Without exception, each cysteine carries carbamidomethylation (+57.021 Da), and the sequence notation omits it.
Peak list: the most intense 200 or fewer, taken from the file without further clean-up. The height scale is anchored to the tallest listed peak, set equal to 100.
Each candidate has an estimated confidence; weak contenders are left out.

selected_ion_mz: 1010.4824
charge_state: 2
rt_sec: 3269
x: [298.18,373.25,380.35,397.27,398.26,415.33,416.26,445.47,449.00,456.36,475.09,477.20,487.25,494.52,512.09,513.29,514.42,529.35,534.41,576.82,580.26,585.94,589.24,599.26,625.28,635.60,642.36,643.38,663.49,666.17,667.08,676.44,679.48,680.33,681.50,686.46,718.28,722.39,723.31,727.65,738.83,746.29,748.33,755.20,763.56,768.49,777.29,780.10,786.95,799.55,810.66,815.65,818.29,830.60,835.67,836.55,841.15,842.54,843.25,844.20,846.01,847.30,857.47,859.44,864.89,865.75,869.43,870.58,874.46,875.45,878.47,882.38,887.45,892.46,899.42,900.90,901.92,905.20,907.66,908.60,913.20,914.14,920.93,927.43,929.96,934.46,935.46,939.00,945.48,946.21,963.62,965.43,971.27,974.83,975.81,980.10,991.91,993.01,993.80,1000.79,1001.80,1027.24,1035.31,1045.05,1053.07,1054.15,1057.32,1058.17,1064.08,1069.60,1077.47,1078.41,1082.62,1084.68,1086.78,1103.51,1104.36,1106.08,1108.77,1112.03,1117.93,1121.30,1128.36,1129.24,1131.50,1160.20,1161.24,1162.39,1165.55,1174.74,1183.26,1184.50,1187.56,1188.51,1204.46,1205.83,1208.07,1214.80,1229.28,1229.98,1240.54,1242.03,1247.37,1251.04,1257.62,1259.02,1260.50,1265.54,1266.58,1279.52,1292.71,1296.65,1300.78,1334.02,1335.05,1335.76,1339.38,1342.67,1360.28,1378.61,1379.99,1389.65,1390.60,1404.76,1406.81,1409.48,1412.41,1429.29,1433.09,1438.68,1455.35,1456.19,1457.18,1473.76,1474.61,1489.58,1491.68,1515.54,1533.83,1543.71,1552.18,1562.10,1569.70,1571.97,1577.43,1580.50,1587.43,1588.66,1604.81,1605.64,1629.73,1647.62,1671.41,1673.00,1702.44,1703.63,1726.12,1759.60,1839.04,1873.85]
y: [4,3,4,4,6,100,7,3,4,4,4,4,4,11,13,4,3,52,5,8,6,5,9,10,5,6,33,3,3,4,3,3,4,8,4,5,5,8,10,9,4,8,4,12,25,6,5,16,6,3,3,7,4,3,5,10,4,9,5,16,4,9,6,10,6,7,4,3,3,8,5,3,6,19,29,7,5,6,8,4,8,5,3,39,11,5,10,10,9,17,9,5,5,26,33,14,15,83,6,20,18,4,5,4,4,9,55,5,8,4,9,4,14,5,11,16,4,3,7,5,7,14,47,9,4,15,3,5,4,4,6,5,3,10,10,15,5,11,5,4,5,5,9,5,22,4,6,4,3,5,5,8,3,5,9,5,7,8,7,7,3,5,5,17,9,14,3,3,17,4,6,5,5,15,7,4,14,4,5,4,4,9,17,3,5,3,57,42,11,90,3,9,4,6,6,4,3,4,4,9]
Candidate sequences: {"WWNEFEAGTGSILNPGNK": "99%"}
Elemental formula: C92H130N24O28
Monoisotopic mass: 2018.9486 Da
Mass error: +0.8 ppm
Matched intensity: 36%
Order not fixed by the main ion series: G8-T9, P15-N17
Peak annotations:
415.33 y4
529.35 y5
642.36 y6
842.54 y8
899.42 y9
1057.32 y11
1128.36 y12
1257.62 y13
1404.76 y14
1533.83 y15
1647.62 y16
373.25 b2
487.25 b3
763.56 b5
892.46 b6
963.62 b7
1121.30 b9
1265.54 b11
1378.61 b12
1491.68 b13
1605.64 b14
1873.85 b17
397.27 y4-H2O
398.26 y4-NH3
599.26 b4-NH3
746.29 b5-NH3
874.46 b6-H2O
875.45 b6-NH3
945.48 b7-H2O
946.21 b7-NH3
1103.51 b9-H2O
1473.76 b13-H2O
935.46 a7
416.26 y4 isotope
643.38 y6 isotope
1058.17 y11 isotope
1129.24 y12 isotope
1266.58 b11 isotope

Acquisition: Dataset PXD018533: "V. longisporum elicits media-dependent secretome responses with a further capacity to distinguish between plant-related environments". Organism(s): Verticillium longisporum. Sample conditions: strain: Vl43; material: culture supernatant (exoproteome); medium: simulated xylem medium; time: 4 days in test medium after 4 days pre-culture. Protein digestion was performed with trypsin. Run on LTQ Orbitrap Velos, fragmented with CID. Low-resolution MS/MS; allow 0.5 m/z on fragment masses.